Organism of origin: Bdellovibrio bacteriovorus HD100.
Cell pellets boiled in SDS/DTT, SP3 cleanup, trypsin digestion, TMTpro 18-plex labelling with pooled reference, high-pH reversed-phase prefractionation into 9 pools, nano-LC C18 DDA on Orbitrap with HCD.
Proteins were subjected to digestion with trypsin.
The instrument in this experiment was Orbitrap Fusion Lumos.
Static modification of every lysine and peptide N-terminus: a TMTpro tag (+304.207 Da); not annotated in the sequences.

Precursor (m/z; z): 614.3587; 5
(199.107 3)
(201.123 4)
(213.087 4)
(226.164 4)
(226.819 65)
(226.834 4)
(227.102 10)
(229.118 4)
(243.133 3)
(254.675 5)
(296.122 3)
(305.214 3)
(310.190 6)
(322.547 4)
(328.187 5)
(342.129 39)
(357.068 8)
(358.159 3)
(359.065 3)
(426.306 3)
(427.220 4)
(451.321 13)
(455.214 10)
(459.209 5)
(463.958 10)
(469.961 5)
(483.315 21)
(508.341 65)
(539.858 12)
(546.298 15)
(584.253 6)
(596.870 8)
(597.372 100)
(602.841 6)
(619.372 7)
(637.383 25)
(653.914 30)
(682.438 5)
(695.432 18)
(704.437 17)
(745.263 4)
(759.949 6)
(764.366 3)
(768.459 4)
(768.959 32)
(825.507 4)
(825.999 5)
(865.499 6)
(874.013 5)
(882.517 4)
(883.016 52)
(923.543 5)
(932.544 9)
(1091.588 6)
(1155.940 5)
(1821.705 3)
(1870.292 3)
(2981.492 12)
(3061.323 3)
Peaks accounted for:
451.321	y1
226.164	y1++
508.341	y2
254.675	y2++
637.383	y3
865.499	y5
1091.588	y7
546.298	y7++
602.841	y8++
483.315	b3++
539.858	b4++
597.372	b5++
653.914	b6++
704.437	b7++
768.959	b8++
825.507	b9++
883.016	b10++
932.544	b11++
619.372	y3-H2O
310.190	y3-H2O++
695.432	b7-H2O++
759.949	b8-H2O++
874.013	b10-H2O++
923.543	b11-H2O++
199.107	int PE-CO
201.123	int DL-CO
227.102	int PE
229.118	int DL
243.133	int EL
328.187	int LDV
342.129	int PED
358.159	int ELD
455.214	int LPED
459.209	int DITE
584.253	int PEDLE
305.214	intact tag
Top hit: IKDLDITELDVLPEDLEGK, 99%
PTMs: only the fixed ones | Chemical formula: C119[13C]21H234N24[15N]6O44 | Explained intensity: 77% | Species: Bdellovibrio bacteriovorus | Precursor neutral mass: 3066.757 Da | Residues whose order the peaks leave open: I1-D3, P13-E14, D15-L16